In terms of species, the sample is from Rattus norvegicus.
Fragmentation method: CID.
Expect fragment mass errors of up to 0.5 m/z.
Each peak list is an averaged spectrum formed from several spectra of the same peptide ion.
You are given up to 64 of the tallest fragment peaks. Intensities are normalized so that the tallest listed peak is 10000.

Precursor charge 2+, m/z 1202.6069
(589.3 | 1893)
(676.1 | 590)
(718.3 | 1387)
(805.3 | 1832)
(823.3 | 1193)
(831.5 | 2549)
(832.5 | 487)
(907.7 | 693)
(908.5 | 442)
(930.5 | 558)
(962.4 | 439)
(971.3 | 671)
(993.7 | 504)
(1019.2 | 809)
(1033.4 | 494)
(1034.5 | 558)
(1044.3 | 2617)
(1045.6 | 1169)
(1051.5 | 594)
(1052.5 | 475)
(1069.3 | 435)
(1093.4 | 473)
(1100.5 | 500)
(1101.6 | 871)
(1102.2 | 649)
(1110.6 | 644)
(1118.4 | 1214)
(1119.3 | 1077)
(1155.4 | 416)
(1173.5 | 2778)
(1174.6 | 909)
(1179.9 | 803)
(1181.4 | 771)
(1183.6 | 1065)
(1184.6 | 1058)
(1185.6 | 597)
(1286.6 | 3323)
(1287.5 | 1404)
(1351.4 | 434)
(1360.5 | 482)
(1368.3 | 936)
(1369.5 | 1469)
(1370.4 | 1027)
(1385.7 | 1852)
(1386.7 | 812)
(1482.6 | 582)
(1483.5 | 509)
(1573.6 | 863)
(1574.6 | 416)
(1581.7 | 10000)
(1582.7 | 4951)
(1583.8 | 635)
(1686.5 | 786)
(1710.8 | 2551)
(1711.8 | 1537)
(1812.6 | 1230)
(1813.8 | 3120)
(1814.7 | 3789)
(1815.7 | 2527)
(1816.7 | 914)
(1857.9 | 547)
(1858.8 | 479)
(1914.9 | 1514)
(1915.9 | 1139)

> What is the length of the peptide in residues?
22 amino acid residues.

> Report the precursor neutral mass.
2403.199 Da, i.e. (m/z − 1.00728) × 2.

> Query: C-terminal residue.
R = arginine.

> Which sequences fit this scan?
SMVTAGFEPVVIENVLEGDELR
Estimated confidence: 0.99

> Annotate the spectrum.
589.3 y5
676.1 b7-H2O
718.3 y6
805.3 b8-H2O
823.3 b8
831.5 y7
832.5 y7 isotope
930.5 y8
993.7 y18++
1044.3 y19++ or y9
1100.5 b11-H2O
1118.4 b11
1119.3 b11 isotope
1155.4 y10-H2O
1173.5 y10
1174.6 y10 isotope
1286.6 y11
1287.5 y11 isotope
1360.5 b13
1385.7 y12
1386.7 y12 isotope
1573.6 b15
1574.6 b15 isotope
1581.7 y14
1582.7 y14 isotope
1710.8 y15
1711.8 y15 isotope
1857.9 y16
1858.8 y16 isotope
1914.9 y17
1915.9 y17 isotope

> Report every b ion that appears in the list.
b8, b11, b13 and b15.

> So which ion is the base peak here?
m/z 1581.7: y14, the last 14 residues (PVVIENVLEGDELR), charge 1+.

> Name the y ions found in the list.
y5, y6, y7, y8, y10, y11, y12, y14, y15, y16, y17 and y18.

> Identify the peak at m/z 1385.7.
At m/z 1385.7: y12, corresponding to the last 12 residues (VIENVLEGDELR), charge 1+.